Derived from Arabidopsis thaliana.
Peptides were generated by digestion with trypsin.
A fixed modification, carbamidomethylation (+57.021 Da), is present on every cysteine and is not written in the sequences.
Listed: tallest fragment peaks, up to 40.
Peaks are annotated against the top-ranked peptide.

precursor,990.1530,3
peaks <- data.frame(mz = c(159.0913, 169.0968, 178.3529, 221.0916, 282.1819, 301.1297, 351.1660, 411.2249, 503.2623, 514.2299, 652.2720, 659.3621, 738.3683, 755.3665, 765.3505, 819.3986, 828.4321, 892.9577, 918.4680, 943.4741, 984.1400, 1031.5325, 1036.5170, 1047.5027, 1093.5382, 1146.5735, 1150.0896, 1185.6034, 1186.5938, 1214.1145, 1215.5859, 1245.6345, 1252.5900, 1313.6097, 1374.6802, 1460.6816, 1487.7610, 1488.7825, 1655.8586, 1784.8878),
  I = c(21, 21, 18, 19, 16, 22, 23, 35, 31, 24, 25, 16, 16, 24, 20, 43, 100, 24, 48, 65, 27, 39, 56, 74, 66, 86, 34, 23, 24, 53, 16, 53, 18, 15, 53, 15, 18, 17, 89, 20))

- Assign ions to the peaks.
  503.2623 y4, 659.3621 y5, 819.3986 y6, 918.4680 y7, 1047.5027 y8, 1146.5735 y9, 1245.6345 y10, 1374.6802 y11, 1487.7610 y12, 1655.8586 y14, 828.4321 y14++, 1784.8878 y15, 892.9577 y15++, 943.4741 y16++, 1036.5170 y17++, 1093.5382 y18++, 1150.0896 y19++, 1185.6034 y20++, 1214.1145 y21++, 221.0916 b2, 652.2720 b7-H2O, 765.3505 b8-H2O, 984.1400 p-H2O+++, 169.0968 int. PA, 282.1819 int. PAL, 301.1297 int. NW, 411.2249 int. EPAL, 514.2299 int. WTEP, 159.0913 immonium W

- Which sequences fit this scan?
  YGTGYGALNWTEPALEVVEVCRPCVK - high, 99%

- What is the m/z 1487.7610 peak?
  It is y12 at m/z 1487.7610: the last 12 residues (LEVVEVCRPCVK), charge 1+.

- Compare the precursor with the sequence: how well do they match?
  Calculated m/z: 990.1492; error: +3.8 ppm.